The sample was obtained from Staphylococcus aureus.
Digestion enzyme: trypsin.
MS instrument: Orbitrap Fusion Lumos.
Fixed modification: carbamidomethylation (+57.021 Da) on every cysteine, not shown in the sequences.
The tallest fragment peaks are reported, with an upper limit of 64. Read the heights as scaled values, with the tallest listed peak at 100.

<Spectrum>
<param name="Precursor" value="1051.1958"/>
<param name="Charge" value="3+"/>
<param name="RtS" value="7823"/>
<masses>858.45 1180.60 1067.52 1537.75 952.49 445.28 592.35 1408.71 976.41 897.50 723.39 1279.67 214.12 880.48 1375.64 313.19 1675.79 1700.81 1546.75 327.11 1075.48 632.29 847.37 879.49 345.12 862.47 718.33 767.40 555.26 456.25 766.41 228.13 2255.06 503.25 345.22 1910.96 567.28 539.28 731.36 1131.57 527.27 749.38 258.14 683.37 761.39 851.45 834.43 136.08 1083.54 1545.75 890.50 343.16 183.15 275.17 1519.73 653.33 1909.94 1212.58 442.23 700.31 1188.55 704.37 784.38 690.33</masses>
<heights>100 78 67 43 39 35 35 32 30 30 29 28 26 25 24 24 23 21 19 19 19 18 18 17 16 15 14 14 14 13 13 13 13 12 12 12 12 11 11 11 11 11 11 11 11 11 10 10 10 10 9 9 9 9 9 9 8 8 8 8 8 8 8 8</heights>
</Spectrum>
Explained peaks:
m/z 275.17: y2 +QK
m/z 445.28: y4 +GL
m/z 592.35: y5 +F
m/z 723.39: y6 +M
m/z 851.45: y7 +Q
m/z 952.49: y8 +T
m/z 1067.52: y9 +D
m/z 1180.60: y10 +L
m/z 1279.67: y11 +V
m/z 1408.71: y12 +E
m/z 1537.75: y13 +E
m/z 1700.81: y14 +Y
m/z 1910.96: y16 +PL
m/z 2255.06: y19 +PSC
m/z 228.13: b2 +VQ
m/z 456.25: b4 +LD
m/z 683.37: b6 +NL
m/z 897.50: b8 +TL
m/z 258.14: y2-NH3
m/z 766.41: b7-H2O
m/z 767.40: b7-NH3
m/z 879.49: b8-H2O
m/z 880.48: b8-NH3
m/z 327.11: internal PSC-H2O
m/z 343.16: internal LDN
m/z 345.12: internal PSC
m/z 503.25: internal PLYE
m/z 555.26: internal PSCPL
m/z 632.29: internal PLYEE
m/z 718.33: internal PSCPLY
m/z 731.36: internal PLYEEV
m/z 136.08: imm(Y)
Suggested sequence: VQLDNLTLPSCPLYEEVLDTQMFGLQK, very strong
Molecular formula: C140H223N33O45S2; Precursor error: +1.2 ppm; Matched intensity: 59%; Backbone bonds with an ion: 17 of 26; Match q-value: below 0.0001; Source protein: UPF0358 protein SAV1112 (SAV1112, Q99UZ0); Position in protein: 28-54; Observed mass: 3150.566 Da; Order not shown by the fragments: V1-Q2, L3-D4, N5-L6, T7-L8, P9-C11, P12-L13, G24-L25, Q26-K27